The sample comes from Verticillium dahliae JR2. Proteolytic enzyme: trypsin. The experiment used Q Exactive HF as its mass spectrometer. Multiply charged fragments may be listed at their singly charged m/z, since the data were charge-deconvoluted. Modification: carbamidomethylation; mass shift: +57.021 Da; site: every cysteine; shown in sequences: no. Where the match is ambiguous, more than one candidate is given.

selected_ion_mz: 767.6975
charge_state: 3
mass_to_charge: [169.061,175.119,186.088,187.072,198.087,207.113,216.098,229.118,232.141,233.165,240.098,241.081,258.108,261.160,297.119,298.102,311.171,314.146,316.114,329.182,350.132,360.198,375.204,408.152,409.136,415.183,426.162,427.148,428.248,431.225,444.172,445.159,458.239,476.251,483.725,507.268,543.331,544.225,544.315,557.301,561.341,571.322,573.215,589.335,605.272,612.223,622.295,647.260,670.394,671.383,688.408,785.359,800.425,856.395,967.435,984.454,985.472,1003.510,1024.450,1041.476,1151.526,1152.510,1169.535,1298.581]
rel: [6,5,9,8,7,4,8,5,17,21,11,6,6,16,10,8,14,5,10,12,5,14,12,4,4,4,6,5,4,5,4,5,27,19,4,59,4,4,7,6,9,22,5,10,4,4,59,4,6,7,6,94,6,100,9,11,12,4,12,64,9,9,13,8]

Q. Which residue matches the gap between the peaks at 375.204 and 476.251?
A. They sit 101.047 apart, and that matches threonine (T) (residue mass 101.048).

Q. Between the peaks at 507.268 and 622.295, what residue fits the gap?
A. The residue mass of aspartate (D) is 115.027, which matches the gap of 115.027.

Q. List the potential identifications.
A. FLNTIVEGEEQGQAYDFQGR
Confidence: almost certain, 99%
Next best: none

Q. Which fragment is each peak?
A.
- int EG-18, 169.061
- y1, 175.119
- int QG, 186.088
- int EG, 187.072
- int NT-18, 198.087
- int NT, 216.098
- int VE, 229.118
- y2, 232.141
- a2, 233.165
- int EQ-18, 240.098
- int EQ, 258.108
- b2, 261.160
- int EGE-18, 298.102
- int LNT-18, 311.171
- int QGQ, 314.146
- int EGE, 316.114
- int LNT, 329.182
- y3, 360.198
- b3, 375.204
- int VEGE, 415.183
- int NTIV, 428.248
- int GEEQ, 444.172
- int EGEE, 445.159
- b4-18, 458.239
- b4, 476.251
- y8-18^2, 483.725
- y4, 507.268
- a5, 561.341
- b5-18, 571.322
- b5, 589.335
- y5-17, 605.272
- y5, 622.295
- b6-18, 670.394
- b6-17, 671.383
- b6, 688.408
- y6, 785.359
- b7-17, 800.425
- y7, 856.395
- y8-17, 967.435
- y8, 984.454
- b9, 1003.510
- y9-17, 1024.450
- y9, 1041.476
- y10-18, 1151.526
- y10-17, 1152.510
- y10, 1169.535
- y11, 1298.581